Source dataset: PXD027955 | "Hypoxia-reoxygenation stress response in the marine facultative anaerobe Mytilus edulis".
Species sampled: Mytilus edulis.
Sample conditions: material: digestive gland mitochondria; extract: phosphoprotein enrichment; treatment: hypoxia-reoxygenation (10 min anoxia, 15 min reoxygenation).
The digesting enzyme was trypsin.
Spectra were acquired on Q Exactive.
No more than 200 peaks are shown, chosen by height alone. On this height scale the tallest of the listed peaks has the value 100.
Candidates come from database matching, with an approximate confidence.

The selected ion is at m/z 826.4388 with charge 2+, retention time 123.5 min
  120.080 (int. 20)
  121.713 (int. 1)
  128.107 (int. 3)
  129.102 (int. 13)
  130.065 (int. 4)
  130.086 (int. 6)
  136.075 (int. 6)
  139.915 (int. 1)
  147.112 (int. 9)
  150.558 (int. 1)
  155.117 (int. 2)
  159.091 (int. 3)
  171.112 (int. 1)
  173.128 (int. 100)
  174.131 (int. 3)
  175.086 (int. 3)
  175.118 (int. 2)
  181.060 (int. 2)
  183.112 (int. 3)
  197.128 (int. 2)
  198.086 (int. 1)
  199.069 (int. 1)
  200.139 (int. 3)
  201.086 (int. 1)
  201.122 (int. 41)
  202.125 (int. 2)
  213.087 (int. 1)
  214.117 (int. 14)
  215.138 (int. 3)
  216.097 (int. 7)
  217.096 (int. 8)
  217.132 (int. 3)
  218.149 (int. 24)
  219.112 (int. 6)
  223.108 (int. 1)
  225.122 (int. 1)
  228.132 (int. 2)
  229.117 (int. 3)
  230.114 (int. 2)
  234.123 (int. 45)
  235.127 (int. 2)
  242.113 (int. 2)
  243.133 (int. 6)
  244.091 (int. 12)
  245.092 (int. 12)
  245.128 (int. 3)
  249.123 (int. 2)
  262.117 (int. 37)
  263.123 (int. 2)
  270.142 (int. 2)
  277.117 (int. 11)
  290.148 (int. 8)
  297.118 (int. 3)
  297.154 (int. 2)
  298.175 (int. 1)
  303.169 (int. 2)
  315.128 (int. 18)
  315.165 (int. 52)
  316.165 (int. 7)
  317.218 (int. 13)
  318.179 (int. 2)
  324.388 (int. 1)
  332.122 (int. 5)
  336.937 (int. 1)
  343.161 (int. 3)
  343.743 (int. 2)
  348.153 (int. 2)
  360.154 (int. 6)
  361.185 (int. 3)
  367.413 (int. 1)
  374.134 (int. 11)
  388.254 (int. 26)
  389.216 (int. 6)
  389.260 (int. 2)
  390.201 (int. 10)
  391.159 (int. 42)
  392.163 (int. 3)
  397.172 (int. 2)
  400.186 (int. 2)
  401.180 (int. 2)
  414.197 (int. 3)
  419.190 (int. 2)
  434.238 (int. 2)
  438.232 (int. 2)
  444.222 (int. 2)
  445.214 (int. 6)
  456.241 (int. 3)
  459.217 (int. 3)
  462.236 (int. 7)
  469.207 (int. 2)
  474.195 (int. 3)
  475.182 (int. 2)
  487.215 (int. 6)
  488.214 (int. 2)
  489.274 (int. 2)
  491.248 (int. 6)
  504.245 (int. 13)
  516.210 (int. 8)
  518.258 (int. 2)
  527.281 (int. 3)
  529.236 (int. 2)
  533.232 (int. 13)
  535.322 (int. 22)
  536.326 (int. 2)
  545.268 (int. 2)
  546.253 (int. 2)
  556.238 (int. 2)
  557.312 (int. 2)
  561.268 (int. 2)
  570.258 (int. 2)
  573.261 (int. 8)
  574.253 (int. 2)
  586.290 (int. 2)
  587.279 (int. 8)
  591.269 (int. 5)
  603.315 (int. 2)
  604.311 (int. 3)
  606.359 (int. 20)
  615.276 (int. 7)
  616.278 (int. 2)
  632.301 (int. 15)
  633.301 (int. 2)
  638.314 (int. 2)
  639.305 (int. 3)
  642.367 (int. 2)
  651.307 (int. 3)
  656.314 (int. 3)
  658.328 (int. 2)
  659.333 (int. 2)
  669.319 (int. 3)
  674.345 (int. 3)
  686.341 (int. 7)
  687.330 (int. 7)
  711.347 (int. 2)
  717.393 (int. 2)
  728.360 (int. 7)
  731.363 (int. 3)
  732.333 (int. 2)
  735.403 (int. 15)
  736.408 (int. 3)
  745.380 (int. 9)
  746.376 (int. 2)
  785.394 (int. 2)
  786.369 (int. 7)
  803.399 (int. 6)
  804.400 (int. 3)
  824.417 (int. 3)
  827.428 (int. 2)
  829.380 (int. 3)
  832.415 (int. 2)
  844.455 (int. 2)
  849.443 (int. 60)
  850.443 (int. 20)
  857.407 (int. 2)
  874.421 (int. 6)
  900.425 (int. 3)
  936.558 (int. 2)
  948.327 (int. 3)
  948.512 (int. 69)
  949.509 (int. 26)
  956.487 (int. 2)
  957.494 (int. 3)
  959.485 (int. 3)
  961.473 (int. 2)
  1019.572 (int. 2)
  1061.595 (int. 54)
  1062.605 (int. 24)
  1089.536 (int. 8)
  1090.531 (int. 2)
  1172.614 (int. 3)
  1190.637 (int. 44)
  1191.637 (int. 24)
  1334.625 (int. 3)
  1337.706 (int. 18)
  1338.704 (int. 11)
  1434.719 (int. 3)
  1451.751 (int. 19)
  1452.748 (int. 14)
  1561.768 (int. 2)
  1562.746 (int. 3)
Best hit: TVNFELVNEAFAVAK 99%
PTMs: none
Bond coverage: 13 of 14
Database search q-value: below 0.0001
Protein: GPR139 (MEDL_64786, A0A8S3VDY2)
Position in protein: 290-304
Precursor neutral mass: 1650.863 Da
Stretches of unproven order: T1-V2
Fragment matches: 120.080: Imm-F | 129.102: y_1-H2O+ | 130.086: y_1-NH3+ | 147.112: y_1+ | 171.112: internal-AV | 173.128: a_2+ | 174.131: a_2+ iso1 | 183.112: b_2-H2O+ | 200.139: y_2-H2O+ | 201.086: internal-EA | 201.122: b_2+ | 202.125: b_2+ iso1 | 214.117: internal-VN | 215.138: internal-EL-CO | 216.097: internal-NE-CO | 218.149: y_2+ | 219.112: internal-AF | 225.122: internal-EL-H2O | 234.123: internal-NF-CO | 235.127: internal-NF-CO iso1 | 243.133: internal-EL | 244.091: internal-NE | 249.123: internal-FE-CO | 262.117: internal-NF | 263.123: internal-NF iso1 | 277.117: internal-FE | 290.148: internal-AFA | 297.118: internal-NEA-H2O | 297.154: b_3-H2O+ | 315.128: internal-NEA | 315.165: b_3+ | 316.165: b_3+ iso1 | 317.218: y_3+ | 318.179: internal-FAV | 343.161: internal-VNE | 348.153: internal-EAF | 361.185: internal-VNF | 388.254: y_4+ | 389.216: internal-AFAV | 389.260: y_4+ iso1 | 390.201: internal-FEL | 391.159: internal-NFE | 392.163: internal-NFE iso1 | 414.197: internal-VNEA | 419.190: internal-EAFA | 434.238: a_4+ | 444.222: b_4-H2O+ | 456.241: internal-ELVN | 462.236: b_4+ | 504.245: internal-NFEL | 535.322: y_5+ | 536.326: y_5+ iso1 | 573.261: b_5-H2O+ | 574.253: b_5-NH3+ | 591.269: b_5+ | 606.359: y_6+ | 687.330: b_6-NH3+ | 717.393: y_7-H2O+ | 735.403: y_7+ | 736.408: y_7+ iso1 | 832.415: y_8-NH3+ | 849.443: y_8+ | 850.443: y_8+ iso1 | 948.512: y_9+ | 949.509: y_9+ iso1 | 1061.595: y_10+ | 1062.605: y_10+ iso1 | 1190.637: y_11+ | 1191.637: y_11+ iso1 | 1337.706: y_12+ | 1338.704: y_12+ iso1 | 1434.719: b_13+ | 1451.751: y_13+ | 1452.748: y_13+ iso1